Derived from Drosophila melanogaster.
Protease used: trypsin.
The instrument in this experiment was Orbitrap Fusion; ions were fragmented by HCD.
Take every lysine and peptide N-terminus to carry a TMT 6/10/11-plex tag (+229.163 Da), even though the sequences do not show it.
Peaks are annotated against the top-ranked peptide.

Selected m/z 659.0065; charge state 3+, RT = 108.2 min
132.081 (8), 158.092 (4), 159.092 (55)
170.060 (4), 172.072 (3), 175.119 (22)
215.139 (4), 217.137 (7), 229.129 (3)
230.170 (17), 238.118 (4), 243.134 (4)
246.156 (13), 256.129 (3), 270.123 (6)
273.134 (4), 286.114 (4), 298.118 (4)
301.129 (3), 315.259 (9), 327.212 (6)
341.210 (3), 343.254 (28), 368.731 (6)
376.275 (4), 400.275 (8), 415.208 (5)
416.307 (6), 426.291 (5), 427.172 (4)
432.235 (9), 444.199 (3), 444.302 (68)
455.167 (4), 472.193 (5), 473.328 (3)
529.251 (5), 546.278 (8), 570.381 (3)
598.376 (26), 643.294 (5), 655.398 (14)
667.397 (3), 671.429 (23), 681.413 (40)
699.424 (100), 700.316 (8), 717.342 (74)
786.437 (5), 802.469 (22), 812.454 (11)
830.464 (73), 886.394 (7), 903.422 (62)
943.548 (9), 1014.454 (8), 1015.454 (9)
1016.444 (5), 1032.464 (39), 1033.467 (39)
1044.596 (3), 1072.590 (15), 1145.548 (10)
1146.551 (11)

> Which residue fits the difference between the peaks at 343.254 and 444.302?
The step is 101.048; threonine (T) has residue mass 101.048 and matches it.

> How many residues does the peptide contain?
Peptide length = 15 residues.

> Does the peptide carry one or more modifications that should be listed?
Modifications to report: none.

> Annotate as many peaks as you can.
- 699.42: b5
- 717.34: y6
- 830.46: b6
- 444.30: b2
- 903.42: y7
- 159.09: immonium W
- 681.41: b5-H2O
- 1033.47: y8 isotope
- 1032.46: y8
- 343.25: b1
- 598.38: b4
- 671.43: a5
- 175.12: y1
- 802.47: a6
- 230.17: cleaved tag
- 1072.59: b8
- 246.16: y2
- 812.45: b6-H2O
- 1146.55: y9 isotope
- 1145.55: y9
- 943.55: b7
- 432.24: y3
- 1015.45: y8-H2O isotope
- 315.26: a1
- 546.28: y4
- 1014.45: y8-H2O
- 700.32: y6-NH3
- 886.39: y7-NH3
- 416.31: a2
- 529.25: y4-NH3
- 415.21: y3-NH3
- 643.29: y5-NH3
- 426.29: b2-H2O
- 472.19: int. WGNN
- 243.13: int. IE
- 238.12: int. TPG-H2O
- 286.11: int. GNN
- 158.09: y1-NH3
- 273.13: int. NW-CO
- 215.14: int. IE-CO
- 256.13: int. TPG
- 301.13: int. NW
- 229.13: y2-NH3
- 570.38: a4
- 172.07: int. GN
- 1044.60: a8

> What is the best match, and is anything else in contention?
LTPGTMIEWGNNWAR (0.99)

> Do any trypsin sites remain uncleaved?
No missed sites.

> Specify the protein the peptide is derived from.
Protein NipSnap (Nipsnap, Q9VXK0), residues 181 to 195.